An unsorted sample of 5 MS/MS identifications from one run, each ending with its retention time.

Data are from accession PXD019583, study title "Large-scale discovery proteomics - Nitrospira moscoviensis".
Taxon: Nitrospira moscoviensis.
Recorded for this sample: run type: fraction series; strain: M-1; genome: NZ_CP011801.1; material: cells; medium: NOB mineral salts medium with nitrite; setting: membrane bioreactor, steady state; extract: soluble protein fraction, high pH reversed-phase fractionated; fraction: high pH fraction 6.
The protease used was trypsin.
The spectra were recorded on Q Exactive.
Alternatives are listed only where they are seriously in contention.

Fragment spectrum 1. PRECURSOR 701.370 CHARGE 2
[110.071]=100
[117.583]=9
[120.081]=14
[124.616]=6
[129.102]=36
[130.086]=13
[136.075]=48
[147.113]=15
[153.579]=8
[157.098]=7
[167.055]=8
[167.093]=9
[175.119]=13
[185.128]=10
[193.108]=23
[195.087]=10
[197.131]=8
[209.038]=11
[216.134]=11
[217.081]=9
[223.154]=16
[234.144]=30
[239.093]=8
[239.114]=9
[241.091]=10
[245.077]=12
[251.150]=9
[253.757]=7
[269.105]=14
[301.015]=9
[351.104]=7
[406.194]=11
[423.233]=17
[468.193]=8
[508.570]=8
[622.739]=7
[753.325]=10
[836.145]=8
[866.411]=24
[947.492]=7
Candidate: IATHILAFEGDSK (99%)
Assigned peaks: 110.071 H immonium, 129.102 y1-H2O, 234.144 y2, 423.233 b4, 223.154 HI-CO internal, 147.113 y1, 120.081 F immonium, 130.086 y1-NH3, 216.134 y2-H2O, 406.194 y4, 185.128 b2, 251.150 HI internal, 239.114 TH internal
Eluted at 44.6 min

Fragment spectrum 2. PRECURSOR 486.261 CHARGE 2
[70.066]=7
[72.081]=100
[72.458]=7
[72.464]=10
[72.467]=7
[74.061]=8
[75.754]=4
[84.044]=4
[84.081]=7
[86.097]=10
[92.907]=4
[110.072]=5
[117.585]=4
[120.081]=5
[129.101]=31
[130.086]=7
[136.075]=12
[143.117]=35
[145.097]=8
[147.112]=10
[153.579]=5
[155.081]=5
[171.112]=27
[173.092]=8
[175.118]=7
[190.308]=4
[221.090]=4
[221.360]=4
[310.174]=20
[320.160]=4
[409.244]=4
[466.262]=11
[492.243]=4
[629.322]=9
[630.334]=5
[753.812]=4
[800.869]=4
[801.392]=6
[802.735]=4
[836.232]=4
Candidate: VATAYGVYK (99%)
Assigned peaks: 72.081 V immonium, 143.117 a2, 129.101 y1-H2O, 171.112 b2, 310.174 y2, 136.075 Y immonium, 466.262 y4, 147.112 y1, 629.322 y5, 173.092 AT internal, 74.061 T immonium, 145.097 AT-CO internal, 84.081 K-NH3 immonium, 130.086 y1-NH3, 155.081 AT-H2O internal, 409.244 y3, 320.160 YGV internal, 221.090 YG internal
Eluted at 28.3 min

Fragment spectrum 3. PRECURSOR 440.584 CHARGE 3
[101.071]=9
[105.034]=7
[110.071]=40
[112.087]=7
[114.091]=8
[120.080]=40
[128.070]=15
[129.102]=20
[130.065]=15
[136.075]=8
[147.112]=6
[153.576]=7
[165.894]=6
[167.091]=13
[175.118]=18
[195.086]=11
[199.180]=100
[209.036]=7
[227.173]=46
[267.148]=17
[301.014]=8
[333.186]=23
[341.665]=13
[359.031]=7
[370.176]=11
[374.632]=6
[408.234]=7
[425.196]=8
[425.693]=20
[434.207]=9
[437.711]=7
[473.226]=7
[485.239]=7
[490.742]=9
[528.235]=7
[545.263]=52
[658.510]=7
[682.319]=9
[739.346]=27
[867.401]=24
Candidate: ILIIQGHPDASR (99%)
Assigned peaks: 199.180 a2, 545.263 y5, 227.173 b2, 110.071 H immonium, 739.346 y7, 867.401 y8, 333.186 y3, 425.693 y8-NH3++, 175.118 y1, 341.665 y6++, 167.091 GH-CO internal, 370.176 y7++, 195.086 GH internal, 682.319 y6, 490.742 y9++, 434.207 y8++, 101.071 Q immonium, 425.196 y8-H2O++, 112.087 R-NH3 immonium, 528.235 y5-NH3
Eluted at 32.5 min

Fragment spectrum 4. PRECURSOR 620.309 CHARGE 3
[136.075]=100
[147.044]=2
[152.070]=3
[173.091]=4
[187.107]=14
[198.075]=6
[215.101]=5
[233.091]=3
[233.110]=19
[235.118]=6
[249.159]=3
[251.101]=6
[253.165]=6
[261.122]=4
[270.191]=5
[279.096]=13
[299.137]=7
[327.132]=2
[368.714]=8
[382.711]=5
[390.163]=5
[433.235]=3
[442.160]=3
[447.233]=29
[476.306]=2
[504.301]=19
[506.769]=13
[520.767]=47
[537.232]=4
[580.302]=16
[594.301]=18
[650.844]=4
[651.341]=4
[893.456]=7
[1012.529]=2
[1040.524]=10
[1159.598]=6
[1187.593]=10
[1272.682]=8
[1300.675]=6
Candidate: LRPHPYEFFLYYDV (99%)
Assigned peaks: 136.075 Y immonium, 520.767 b8++, 447.233 b7++, 504.301 b4, 233.110 y2, 594.301 b9++, 279.096 YD internal, 1187.593 b9, 1040.524 b8, 1272.682 a10, 299.137 YY-CO internal, 893.456 b7, 253.165 b2-NH3, 251.101 YD-CO internal, 1159.598 a9, 1300.675 b10, 235.118 PH internal, 382.711 b6++, 390.163 PYE internal, 215.101 y2-H2O, 270.191 b2, 537.232 PYEF internal, 261.122 PY internal, 651.341 b10++ M+1, 650.844 b10++, 442.160 YYD internal, 476.306 a4, 327.132 YY internal, 1012.529 a8
Eluted at 89.2 min

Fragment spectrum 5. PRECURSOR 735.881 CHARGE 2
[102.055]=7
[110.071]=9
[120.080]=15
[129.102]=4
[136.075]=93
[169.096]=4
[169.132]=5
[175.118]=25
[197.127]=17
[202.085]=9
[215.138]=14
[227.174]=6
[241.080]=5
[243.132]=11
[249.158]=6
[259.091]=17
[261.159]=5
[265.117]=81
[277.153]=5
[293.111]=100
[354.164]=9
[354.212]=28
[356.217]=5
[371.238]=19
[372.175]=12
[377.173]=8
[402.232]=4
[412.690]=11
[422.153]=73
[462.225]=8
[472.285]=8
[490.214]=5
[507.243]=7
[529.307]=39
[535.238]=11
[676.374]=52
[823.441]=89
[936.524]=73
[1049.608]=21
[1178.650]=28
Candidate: YEEILFFGTPVR (99%)
Assigned peaks: 293.111 b2, 136.075 Y immonium, 823.441 y7, 265.117 a2, 422.153 b3, 936.524 y8, 676.374 y6, 529.307 y5, 1178.650 y10, 354.212 y3-NH3, 175.118 y1, 1049.608 y9, 371.238 y3, 197.127 PV internal, 259.091 EE internal, 120.080 F immonium, 215.138 EI-CO internal, 372.175 EEI internal, 243.132 EI internal, 535.238 b4, 354.164 EEI-H2O internal, 472.285 y4, 507.243 a4, 102.055 E immonium, 227.174 IL internal, 169.132 PV-CO internal, 241.080 EE-H2O internal, 356.217 EIL internal, 261.159 LF internal
Eluted at 86.6 min